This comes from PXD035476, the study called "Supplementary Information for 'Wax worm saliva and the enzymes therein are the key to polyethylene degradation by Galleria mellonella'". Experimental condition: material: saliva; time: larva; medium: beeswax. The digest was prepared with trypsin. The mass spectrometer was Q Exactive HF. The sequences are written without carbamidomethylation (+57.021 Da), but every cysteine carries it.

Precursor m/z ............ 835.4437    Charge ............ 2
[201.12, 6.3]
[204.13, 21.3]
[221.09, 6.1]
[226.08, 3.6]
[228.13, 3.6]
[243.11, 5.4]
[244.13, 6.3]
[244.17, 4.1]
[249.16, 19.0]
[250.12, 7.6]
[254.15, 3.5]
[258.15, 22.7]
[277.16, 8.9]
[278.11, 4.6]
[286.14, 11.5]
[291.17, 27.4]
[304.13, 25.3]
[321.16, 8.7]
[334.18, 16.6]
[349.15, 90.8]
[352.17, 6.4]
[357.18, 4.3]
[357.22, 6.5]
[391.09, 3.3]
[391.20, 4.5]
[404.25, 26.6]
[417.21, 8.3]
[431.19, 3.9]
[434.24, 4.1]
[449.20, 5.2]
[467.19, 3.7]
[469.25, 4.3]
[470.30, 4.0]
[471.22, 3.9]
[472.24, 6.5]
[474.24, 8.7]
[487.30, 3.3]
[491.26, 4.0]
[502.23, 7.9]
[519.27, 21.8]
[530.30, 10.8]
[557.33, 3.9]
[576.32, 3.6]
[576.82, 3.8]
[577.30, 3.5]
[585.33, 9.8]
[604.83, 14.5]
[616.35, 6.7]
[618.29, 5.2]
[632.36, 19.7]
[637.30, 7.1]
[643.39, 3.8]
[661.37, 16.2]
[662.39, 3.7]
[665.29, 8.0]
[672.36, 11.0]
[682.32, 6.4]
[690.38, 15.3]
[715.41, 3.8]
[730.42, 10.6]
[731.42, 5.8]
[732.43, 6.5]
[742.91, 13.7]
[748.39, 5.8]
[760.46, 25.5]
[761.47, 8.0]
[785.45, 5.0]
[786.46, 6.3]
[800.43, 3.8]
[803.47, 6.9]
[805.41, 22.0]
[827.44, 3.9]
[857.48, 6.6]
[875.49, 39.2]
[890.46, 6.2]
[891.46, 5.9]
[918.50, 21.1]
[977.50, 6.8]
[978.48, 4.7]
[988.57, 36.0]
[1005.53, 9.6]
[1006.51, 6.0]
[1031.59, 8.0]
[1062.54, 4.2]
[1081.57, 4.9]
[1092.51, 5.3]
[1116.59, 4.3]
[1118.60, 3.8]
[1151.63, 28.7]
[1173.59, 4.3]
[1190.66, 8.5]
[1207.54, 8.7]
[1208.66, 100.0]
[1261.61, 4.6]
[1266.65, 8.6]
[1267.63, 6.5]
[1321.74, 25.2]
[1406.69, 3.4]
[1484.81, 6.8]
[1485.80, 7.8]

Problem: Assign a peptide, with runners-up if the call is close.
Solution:
1. ANYLGYIDKLDLSGK (prob. 99%)

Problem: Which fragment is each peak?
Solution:
y2 +GK: 204.13
y3 +S: 291.17
y4 +L: 404.25
y5 +D: 519.27
y6 +L: 632.36
y7 +K: 760.46
y8 +D: 875.49
y9 +I: 988.57
y11 +GY: 1208.66
y11²⁺: 604.83
y12 +L: 1321.74
y12²⁺: 661.37
y13 +Y: 1484.81
y13²⁺: 742.91
b3 +ANY: 349.15
b6 +LGY: 682.32
b11: 1266.65
y8-H2O: 857.48
y11-H2O: 1190.66
b5-NH3: 502.23
b6-NH3: 665.29
a3: 321.16
internal LS: 201.12
internal GY: 221.09
internal DK: 244.13
internal YL-CO: 249.16
internal NY-CO: 250.12
internal LSG: 258.15
internal YL: 277.16
internal NY: 278.11
internal YLG: 334.18
internal IDK: 357.22
internal NYL: 391.20
internal GYID: 449.20
internal IDKL: 470.30
internal DKLD: 472.24
y13 M+1: 1485.80

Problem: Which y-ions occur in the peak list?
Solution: y2, y3, y4, y5, y6, y7, y8, y9, y11, y12 and y13.

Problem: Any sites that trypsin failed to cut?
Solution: Total missed: 1 (after K9).

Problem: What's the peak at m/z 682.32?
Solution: The signal at m/z 682.32 corresponds to b6, namely the first 6 residues (ANYLGY), charge 1+.